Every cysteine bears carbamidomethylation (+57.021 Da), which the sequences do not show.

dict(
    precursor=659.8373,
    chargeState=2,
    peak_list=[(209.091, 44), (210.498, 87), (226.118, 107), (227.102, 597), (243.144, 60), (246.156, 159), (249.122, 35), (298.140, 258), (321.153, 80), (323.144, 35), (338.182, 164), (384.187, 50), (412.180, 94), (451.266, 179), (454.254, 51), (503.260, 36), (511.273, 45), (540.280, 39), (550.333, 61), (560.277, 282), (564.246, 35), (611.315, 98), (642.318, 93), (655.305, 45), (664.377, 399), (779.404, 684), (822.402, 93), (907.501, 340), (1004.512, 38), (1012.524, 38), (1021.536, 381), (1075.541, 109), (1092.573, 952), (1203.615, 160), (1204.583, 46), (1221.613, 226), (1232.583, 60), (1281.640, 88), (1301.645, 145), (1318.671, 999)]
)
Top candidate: PEANKDNVLYR
Posterior probability: 0.90
Mass error: -5.8 ppm
Protein match: Photosystem I P700 chlorophyll a apoprotein A2 (psaB, P17155)
Residues whose order the peaks leave open: Y10-R11
Assigned peaks: b2-18 209.09; b2 227.10; internal-NK 243.14; b3 298.14; y2-17 321.15; y2 338.18; a4 384.19; b4 412.18; y3 451.27; y7^2 454.25; y8^2 511.27; b5 540.28; y4 550.33; y10^2 611.32; b6 655.31; y5 664.38; y6 779.40; y7 907.50; y8-17 1004.51; y8 1021.54; y9-17 1075.54; y9 1092.57; y10-18 1203.62; y10-17 1204.58; y10 1221.61; prec 1318.67

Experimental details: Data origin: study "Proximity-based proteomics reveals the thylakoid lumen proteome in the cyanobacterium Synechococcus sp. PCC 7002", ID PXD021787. Species listed for the study: Synechococcus sp. and Picosynechococcus sp. PCC 7002. The enzyme used for digestion was trypsin. Instrument of acquisition: Q Exactive HF-X. Fragments with a clear isotope pattern were recalculated as singly charged ions.